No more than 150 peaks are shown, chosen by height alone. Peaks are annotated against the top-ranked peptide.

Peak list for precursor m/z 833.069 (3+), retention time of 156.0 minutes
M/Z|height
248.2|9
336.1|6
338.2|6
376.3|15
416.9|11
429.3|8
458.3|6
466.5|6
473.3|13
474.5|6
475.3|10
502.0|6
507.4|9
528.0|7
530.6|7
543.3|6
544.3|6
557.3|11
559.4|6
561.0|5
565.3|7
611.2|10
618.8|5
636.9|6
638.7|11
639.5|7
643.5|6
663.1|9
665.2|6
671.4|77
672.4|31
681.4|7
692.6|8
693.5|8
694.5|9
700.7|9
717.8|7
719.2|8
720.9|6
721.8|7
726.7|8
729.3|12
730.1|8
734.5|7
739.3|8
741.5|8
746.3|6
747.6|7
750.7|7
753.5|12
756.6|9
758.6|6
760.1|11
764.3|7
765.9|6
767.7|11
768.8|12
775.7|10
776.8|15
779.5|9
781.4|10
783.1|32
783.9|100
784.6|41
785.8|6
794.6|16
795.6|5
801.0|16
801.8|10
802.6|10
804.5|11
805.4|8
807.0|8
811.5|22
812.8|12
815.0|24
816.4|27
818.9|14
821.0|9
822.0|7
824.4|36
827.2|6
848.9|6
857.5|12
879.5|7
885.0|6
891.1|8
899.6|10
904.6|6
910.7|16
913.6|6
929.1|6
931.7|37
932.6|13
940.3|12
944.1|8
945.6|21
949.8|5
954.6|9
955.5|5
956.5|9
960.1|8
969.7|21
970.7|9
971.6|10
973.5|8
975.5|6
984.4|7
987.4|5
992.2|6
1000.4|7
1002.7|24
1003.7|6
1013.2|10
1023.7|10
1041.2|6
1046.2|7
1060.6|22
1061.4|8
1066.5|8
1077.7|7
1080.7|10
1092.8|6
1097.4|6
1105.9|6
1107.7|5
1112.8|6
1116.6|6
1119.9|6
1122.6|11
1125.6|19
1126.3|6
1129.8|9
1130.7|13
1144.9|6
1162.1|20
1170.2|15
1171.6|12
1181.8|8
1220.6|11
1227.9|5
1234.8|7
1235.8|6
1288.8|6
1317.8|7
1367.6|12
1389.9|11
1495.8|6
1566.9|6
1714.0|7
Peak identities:
y2 +YR	338.2
y3 +H	475.3
y5 +PV	671.4
y6 +L	784.6
y7 +F	931.7
y8 +A	1002.7
y9 +Q	1130.7
y16 2+	1013.2
b2 +[+229.1629]-QD	473.3
b6	945.6
b7 +D	1060.6
b8 +C[+57.0215]	1220.6
b9 +F	1367.6
b10 +Q	1495.8
b11 +A	1566.9
b11 2+	783.9
b12 +F	1714.0
b12 2+	857.5
b16 2+	1080.7
b17 2+ +Y	1162.1
y3-NH3	458.3
a5	804.5
y7 M+1	932.6
y8 M+1	1003.7
b7 M+1	1061.4
Rank 1: [+229.1629]-QDAQC[+57.0215]IDC[+57.0215]FQAFLPVHYR
Posterior probability: 0.99
Modifications: a TMT 6/10/11-plex tag on the N-terminus, carbamidomethylation on C5 and carbamidomethylation on C8
Chemical formula: C108[13C]4H166N29[15N]O31S2
Calculated mass: 2496.1881 Da
Explained intensity: 30%
From protein: GPI alpha-1,4-mannosyltransferase I, stabilizing subunit (Pigx, Q99LV7)
Stretches of unproven order: Q1-D2, A3-I6, P14-V15

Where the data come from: The specimen is from Mus musculus. Conditions of this sample: strain: NIH3T3; material: cell lysate; extract: biotinylated 20(S)-hydroxycholesterol probe pulldown; method: TMT10plex labelling, real-time search. enzyme=trypsin. MS2 fragmentation method: CID. Expect fragment mass errors of up to 0.5 m/z.